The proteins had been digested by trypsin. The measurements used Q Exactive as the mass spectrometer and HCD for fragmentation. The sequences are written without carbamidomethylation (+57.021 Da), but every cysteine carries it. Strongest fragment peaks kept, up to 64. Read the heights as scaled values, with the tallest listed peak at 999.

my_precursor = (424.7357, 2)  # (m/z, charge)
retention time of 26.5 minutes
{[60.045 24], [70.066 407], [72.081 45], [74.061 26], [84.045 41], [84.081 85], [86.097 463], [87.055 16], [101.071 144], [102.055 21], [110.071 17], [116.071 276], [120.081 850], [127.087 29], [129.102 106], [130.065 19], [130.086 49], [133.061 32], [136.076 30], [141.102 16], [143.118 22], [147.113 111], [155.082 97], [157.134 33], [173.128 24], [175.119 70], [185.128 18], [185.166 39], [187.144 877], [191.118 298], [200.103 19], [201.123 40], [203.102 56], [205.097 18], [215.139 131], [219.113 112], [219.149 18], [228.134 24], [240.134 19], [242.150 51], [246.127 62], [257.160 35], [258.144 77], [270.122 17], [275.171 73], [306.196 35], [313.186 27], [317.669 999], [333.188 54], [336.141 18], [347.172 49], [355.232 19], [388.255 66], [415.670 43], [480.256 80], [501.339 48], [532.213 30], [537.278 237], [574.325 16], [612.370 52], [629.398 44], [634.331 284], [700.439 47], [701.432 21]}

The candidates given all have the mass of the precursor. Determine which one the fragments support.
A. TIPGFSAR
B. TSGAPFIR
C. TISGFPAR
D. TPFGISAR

Candidate A: TIPGFSAR. b and y ions matched: 7 for A, 1 for B, 4 for C and 2 for D.

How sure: almost certain, 98%
Fragment assignments:
60.045,S immonium
70.066,P immonium
74.061,a1
86.097,L/I immonium
120.081,F immonium
127.087,internal PG-CO
155.082,internal PG
175.119,y1
187.144,a2
205.097,internal GF
215.139,b2
317.669,y6++
333.188,y3
480.256,y4
537.278,y5
634.331,y6
Probably mixed in: FAQLLQK [z=2] - y1 147.113, b2 219.113, y2 275.171, b3 347.172, y3 388.255, y4 501.339, y5 629.398, y6 700.439